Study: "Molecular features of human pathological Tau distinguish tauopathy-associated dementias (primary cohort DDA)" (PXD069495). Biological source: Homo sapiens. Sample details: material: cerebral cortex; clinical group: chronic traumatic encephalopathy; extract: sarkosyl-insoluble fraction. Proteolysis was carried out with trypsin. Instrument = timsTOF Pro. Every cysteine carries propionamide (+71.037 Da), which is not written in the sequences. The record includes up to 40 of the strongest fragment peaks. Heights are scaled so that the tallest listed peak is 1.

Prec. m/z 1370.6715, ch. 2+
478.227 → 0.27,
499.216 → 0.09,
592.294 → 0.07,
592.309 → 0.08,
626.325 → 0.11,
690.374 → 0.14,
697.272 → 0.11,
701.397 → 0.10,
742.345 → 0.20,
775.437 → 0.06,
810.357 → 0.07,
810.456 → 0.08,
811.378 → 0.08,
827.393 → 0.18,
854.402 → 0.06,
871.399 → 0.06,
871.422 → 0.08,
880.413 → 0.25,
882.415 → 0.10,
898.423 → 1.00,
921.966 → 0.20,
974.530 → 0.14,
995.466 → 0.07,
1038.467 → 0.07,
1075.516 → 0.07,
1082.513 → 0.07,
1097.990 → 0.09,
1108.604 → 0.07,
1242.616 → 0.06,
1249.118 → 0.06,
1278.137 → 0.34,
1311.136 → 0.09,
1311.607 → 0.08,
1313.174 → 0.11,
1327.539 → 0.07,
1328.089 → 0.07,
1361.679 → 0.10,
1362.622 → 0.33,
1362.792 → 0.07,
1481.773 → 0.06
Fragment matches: 478.227 y4 | 690.374 y6 | 921.966 y17++ | 1313.174 y26++ | 827.393 b9 | 898.423 b10 | 995.466 b11 | 1361.679 b15 | 697.272 b8-NH3 | 810.357 b9-NH3 | 880.413 b10-H2O | 1075.516 b12-NH3
Proposed peptides:
1) DASPANTGLAPPPTADQYPSVVLSTDR (90%)
Calculated monoisotopic mass: 2739.3352 Da
Mass error: -2.4 ppm
Intensity explained: 47%
Cleavages seen: 7 of 26
Source protein: Probable E3 ubiquitin-protein ligase HECTD4 (HECTD4, Q9Y4D8)
Species: Homo sapiens
Neutral mass: 2739.328 Da
Residues the ladder does not order: A2-L9, P12-A15, D16-V21, V22-L23, S24-R27